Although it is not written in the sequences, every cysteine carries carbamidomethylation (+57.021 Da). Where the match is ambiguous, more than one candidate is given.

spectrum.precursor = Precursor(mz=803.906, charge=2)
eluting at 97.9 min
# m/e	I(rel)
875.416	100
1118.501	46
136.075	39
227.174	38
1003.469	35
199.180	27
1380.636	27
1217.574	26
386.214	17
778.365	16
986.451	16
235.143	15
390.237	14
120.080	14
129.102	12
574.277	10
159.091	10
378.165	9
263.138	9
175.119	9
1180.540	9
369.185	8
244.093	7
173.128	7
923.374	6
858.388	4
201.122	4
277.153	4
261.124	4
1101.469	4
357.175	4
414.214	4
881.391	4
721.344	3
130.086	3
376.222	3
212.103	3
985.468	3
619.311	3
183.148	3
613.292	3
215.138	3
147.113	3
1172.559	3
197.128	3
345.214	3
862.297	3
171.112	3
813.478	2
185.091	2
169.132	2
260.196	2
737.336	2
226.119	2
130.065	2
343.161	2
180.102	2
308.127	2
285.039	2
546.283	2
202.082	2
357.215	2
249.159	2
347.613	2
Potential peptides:
1) ILYVDQPGFGMPNR, 99%
Mods: none; Formula: C73H111N19O20S; Theoretical neutral mass: 1605.7973 Da; Bonds covered: 10 of 13; Protein: MMEL1 (MEDL_17309, A0A8S3R7I6); Location: 251-264; Species: Mytilus edulis
Fragment matches: imm F at 120.080, imm Y at 136.075, y1 at 175.119, a2 at 199.180, internal-PN at 212.103, internal-QP at 226.119, b2 at 227.174, internal-YV-CO at 235.143, internal-DQ at 244.093, internal-LY-CO at 249.159, internal-YV at 263.138, internal-LY at 277.153, internal-VDQ at 343.161, y3-NH3 at 369.185, internal-LYV at 376.222, internal-YVD at 378.165, y3 at 386.214, b3 at 390.237, y5 at 574.277, y6 at 721.344, y7 at 778.365, y8-NH3 at 858.388, y8 at 875.416, y9-NH3 at 986.451, y9 at 1003.469, y10-NH3 at 1101.469, y10 at 1118.501, y11 at 1217.574, y12 at 1380.636

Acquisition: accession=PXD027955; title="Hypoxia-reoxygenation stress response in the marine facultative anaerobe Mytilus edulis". The sample was taken from Mytilus edulis. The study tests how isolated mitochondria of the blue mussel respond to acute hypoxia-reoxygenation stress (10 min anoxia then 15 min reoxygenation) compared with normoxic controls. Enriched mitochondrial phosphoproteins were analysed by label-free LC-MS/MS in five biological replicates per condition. Conditions of this sample: material: digestive gland mitochondria; extract: phosphoprotein enrichment; treatment: hypoxia-reoxygenation (10 min anoxia, 15 min reoxygenation). Cleaved with trypsin. The instrument was Q Exactive.